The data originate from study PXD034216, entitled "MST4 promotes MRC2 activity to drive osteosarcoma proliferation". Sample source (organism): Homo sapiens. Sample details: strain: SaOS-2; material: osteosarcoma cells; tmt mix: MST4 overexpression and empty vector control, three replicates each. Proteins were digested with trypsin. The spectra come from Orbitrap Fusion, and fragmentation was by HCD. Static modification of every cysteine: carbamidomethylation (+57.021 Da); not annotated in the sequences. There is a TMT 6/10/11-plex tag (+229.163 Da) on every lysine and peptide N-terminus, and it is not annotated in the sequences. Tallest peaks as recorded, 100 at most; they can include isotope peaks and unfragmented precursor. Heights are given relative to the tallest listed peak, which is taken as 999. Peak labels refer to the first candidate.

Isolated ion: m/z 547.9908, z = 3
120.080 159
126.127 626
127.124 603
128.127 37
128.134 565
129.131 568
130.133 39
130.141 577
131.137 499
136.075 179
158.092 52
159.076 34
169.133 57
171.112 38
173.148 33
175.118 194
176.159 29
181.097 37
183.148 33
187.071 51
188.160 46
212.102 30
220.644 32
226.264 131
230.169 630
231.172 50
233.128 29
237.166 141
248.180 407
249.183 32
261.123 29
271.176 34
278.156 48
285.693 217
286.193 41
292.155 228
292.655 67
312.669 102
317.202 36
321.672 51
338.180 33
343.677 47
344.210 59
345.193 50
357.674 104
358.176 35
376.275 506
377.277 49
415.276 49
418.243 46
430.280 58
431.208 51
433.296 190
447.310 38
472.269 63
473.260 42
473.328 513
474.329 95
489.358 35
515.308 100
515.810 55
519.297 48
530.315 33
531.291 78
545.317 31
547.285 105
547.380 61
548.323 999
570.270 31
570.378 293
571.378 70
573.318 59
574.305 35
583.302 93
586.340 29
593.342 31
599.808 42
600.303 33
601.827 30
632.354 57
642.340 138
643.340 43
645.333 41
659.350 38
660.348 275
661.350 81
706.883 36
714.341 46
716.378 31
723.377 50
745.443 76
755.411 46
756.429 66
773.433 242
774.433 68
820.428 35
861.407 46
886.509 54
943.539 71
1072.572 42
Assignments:
reporter ion 126.127
reporter ion 127.124
reporter ion 128.127
reporter ion 128.134
reporter ion 129.131
reporter ion 130.133
reporter ion 130.141
reporter ion 131.137
tag ion 230.169
tag ion 13C 231.172
y2²⁺ 237.166
y3²⁺ 285.693
y3²⁺ 13C 286.193
b1 344.210
y1 376.275
y1 13C 377.277
b2 472.269
y2 473.328
y2 13C 474.329
a3 545.317
y3 570.378
y3 13C 571.378
b3 573.318
a4 632.354
b4-H2O 642.340
b4-H2O 13C 643.340
b4 660.348
b4 13C 661.350
b5-H2O 755.411
y5 756.429
b5 773.433
b5 13C 774.433
b6 886.509
b7 943.539
b8 1072.572
Putative peptide: NQTSLLGEPPK
Conf.: 99%
PTMs: only the fixed ones; Formula: C67[13C]8H126N16[15N]2O22; Calculated monoisotopic mass: 1640.9503 Da; Precursor error: +0.2 ppm; Explained intensity: 59%; Cleavages seen: 10 of 10; Source protein: Ribonucleoprotein PTB-binding 2 (RAVER2, Q9HCJ3); Protein positions: 565-575; Observed mass: 1640.951 Da; Order not fixed by the main ion series: none